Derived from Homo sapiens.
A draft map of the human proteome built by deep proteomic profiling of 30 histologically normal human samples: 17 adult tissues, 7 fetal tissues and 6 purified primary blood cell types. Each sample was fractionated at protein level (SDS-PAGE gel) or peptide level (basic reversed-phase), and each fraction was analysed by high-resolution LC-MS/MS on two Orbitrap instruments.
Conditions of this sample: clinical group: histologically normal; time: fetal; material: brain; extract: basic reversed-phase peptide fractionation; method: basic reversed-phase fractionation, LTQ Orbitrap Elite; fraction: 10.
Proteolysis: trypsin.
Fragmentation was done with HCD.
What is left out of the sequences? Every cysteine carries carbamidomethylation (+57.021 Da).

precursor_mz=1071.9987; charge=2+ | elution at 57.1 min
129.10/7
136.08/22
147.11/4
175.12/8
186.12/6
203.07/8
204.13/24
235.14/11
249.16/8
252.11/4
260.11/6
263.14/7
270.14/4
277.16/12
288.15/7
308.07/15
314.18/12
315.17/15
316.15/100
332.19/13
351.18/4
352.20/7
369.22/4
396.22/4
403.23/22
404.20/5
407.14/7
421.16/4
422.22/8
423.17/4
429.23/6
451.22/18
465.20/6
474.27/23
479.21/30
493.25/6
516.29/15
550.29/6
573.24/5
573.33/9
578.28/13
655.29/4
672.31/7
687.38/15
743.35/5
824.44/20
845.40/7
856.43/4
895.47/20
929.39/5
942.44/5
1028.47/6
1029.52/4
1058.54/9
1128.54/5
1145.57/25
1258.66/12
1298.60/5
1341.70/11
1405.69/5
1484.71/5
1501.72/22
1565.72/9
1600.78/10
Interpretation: SDIYVCM[Oxidation]ISYAHNVAAQGK
Confidence: 99%
Modifications: oxidation on M7; Chemical formula: C92H143N25O30S2; Calculated mass: 2141.9874 Da; Mass error: -2.1 ppm; Bonds covered: 17 of 18; From protein: Rab GDP dissociation inhibitor alpha (GDI1, P31150); Taxon: Homo sapiens; Precursor neutral mass: 2141.983 Da
Interpreted peaks:
129.10/7 "y1-H2O"
136.08/22 "immonium Y"
147.11/4 "y1"
175.12/8 "?"
186.12/6 "y2-H2O"
203.07/8 "b2"
204.13/24 "y2"
235.14/11 "int. YV-CO"
249.16/8 "int. IY-CO"
252.11/4 "int. HN"
260.11/6 "int. VC"
263.14/7 "int. YV"
270.14/4 "?"
277.16/12 "int. IY"
288.15/7 "a3"
308.07/15 "int. CM[Oxidation]"
314.18/12 "y3-H2O"
315.17/15 "y3-NH3"
316.15/100 "b3"
332.19/13 "y3"
351.18/4 "int. HNV"
352.20/7 "?"
369.22/4 "?"
396.22/4 "?"
403.23/22 "y4"
404.20/5 "?"
407.14/7 "int. VCM[Oxidation]"
421.16/4 "int. CM[Oxidation]I"
422.22/8 "int. AHNV"
423.17/4 "int. YVC"
429.23/6 "?"
451.22/18 "a4"
465.20/6 "?"
474.27/23 "y5"
479.21/30 "b4"
493.25/6 "?"
516.29/15 "?"
550.29/6 "a5"
573.24/5 "?"
573.33/9 "y6"
578.28/13 "b5"
655.29/4 "?"
672.31/7 "?"
687.38/15 "y7"
743.35/5 "?"
824.44/20 "y8"
845.40/7 "?"
856.43/4 "?"
895.47/20 "y9"
929.39/5 "?"
942.44/5 "?"
1028.47/6 "?"
1029.52/4 "?"
1058.54/9 "y10"
1128.54/5 "y11-NH3"
1145.57/25 "y11"
1258.66/12 "y12"
1298.60/5 "?"
1341.70/11 "y13-CH4SO"
1405.69/5 "y13"
1484.71/5 "?"
1501.72/22 "y14-CH4SO"
1565.72/9 "y14"
1600.78/10 "y15-CH4SO"